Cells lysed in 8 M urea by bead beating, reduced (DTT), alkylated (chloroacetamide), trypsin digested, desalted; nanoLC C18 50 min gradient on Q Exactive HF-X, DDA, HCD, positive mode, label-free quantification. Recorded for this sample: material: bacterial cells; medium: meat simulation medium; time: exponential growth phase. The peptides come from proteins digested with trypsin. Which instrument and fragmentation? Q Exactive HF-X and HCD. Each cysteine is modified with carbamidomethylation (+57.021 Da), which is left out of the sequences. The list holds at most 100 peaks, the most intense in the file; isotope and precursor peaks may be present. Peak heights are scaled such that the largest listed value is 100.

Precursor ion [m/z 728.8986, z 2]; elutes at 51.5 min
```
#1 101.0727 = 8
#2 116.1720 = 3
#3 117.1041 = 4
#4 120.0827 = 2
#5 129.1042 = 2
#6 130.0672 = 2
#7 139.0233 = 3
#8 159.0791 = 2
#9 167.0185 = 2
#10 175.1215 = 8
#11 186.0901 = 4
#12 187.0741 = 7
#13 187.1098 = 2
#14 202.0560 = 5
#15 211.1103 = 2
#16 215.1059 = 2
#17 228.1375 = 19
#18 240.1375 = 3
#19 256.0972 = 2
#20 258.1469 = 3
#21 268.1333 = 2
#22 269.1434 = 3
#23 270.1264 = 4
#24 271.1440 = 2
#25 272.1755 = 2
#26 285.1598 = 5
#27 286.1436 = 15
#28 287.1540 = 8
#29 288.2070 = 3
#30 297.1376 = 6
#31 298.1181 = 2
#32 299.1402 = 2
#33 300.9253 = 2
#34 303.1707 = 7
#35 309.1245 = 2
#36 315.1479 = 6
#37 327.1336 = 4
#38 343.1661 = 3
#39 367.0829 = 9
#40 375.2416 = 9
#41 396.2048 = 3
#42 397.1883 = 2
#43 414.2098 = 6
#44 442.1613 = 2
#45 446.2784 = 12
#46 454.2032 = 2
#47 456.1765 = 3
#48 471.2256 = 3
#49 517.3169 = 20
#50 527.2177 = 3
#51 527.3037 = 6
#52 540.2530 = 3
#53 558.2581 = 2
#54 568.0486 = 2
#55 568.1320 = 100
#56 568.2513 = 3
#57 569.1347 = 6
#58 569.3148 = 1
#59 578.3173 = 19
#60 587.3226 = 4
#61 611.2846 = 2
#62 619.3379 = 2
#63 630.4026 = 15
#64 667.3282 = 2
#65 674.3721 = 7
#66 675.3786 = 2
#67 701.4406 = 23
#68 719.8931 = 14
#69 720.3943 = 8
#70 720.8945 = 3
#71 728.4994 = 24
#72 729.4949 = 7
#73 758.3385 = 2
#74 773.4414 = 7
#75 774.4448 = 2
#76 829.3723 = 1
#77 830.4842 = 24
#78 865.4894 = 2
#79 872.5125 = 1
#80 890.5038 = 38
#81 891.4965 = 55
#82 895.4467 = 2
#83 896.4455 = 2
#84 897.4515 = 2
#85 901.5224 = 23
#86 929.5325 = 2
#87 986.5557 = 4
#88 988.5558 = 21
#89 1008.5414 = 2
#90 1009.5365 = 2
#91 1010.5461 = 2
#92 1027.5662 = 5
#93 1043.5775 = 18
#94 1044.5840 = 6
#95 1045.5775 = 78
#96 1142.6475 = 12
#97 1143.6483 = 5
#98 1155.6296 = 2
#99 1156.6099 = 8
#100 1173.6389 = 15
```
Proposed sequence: QWVGGGVVFGPTPR - firm, 99%
Modifications: none; Error: +14.0 ppm; Matched intensity: 17%; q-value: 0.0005; Protein: Large ribosomal subunit protein uL4 (rplD, A0A1D2KCZ3); Residues: 82-95; Species: Brochothrix thermosphacta; Observed mass: 1455.783 Da; Specificity: one end was not made by the enzyme; Order taken from the database: Q1-W2, G10-T12
Matched peaks:
mz,ion
101.0727,a1
120.0827,immonium F
175.1215,y1
272.1755,y2
287.1540,a2
297.1376,b2-H2O
315.1479,b2
396.2048,b3-H2O
397.1883,b3-NH3
527.3037,y5
667.3282,b7-NH3
674.3721,y6
675.3786,y6 M+1
719.8931,parent-H2O++
720.3943,parent-H2O++ M+1
720.8945,parent-H2O++ M+2
773.4414,y7
774.4448,y7 M+1
872.5125,y8
929.5325,y9
986.5557,y10
1043.5775,y11
1044.5840,y11 M+1
1142.6475,y12
1143.6483,y12 M+1